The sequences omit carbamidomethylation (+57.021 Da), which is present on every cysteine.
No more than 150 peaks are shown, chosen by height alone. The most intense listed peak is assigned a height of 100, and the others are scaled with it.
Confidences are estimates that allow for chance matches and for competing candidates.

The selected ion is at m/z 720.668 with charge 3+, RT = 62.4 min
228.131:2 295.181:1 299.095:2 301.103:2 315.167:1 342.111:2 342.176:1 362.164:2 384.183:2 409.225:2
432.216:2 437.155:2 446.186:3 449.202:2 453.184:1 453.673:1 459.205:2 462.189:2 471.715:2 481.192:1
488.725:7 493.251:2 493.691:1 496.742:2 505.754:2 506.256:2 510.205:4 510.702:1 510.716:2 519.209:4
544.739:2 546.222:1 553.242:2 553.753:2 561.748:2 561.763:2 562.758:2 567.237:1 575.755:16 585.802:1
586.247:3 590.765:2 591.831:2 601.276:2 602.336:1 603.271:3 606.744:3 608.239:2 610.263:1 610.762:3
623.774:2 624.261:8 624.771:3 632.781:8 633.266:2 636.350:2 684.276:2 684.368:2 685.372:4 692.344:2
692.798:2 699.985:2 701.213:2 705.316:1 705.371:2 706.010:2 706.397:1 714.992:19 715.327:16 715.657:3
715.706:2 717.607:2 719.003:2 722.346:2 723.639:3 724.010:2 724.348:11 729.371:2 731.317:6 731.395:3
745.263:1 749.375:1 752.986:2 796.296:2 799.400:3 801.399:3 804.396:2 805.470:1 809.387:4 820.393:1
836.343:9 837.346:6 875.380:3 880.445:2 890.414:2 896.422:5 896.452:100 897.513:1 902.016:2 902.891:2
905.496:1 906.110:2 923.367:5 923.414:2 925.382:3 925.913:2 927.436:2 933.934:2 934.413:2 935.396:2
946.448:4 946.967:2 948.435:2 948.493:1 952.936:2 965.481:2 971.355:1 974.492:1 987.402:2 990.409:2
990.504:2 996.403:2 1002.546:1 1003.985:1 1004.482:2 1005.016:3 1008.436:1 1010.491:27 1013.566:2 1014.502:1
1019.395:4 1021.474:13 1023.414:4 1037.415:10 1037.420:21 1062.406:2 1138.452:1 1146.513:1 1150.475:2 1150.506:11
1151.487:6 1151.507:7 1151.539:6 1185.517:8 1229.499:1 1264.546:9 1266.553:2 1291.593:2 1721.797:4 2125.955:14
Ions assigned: internal SNL (315.167), internal NLN (342.176), b4 (446.186), b8-H2O++ (453.184), b8-NH3++ (453.673), b8++ (462.189), y8-H2O++ (496.742), y8++ (505.754), y8++ isotope (506.256), b9-H2O++ (510.205), b9-H2O++ isotope (510.702), b9++ (519.209), b10-NH3++ (567.237), b10++ (575.755), b11-H2O++ (623.774), b11-NH3++ (624.261), b11++ (632.781), y5 (684.368), p-NH3+++ (714.992), p-NH3+++ isotope (715.327), p-NH3+++ 2nd isotope (715.657), y6 (799.400), b7 (836.343), b7 isotope (837.346), y7 (896.452), b8 (923.367), b16-NH3++ (925.382), y8 (1010.491), b9-H2O (1019.395), b9 (1037.415), b10 (1150.506), b10 isotope (1151.507), b11 (1264.546)
Peptide call: KSDDFQDSNLNPDYLNFK
Assignment confidence: 90%
Modifications: none; Formula: C95H138N24O34; Bond coverage: 8 of 17; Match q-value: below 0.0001

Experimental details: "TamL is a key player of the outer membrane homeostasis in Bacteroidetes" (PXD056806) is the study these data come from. This one is from Flavobacterium johnsoniae. Peptides were generated by digestion with trypsin. Instrument | timsTOF Pro.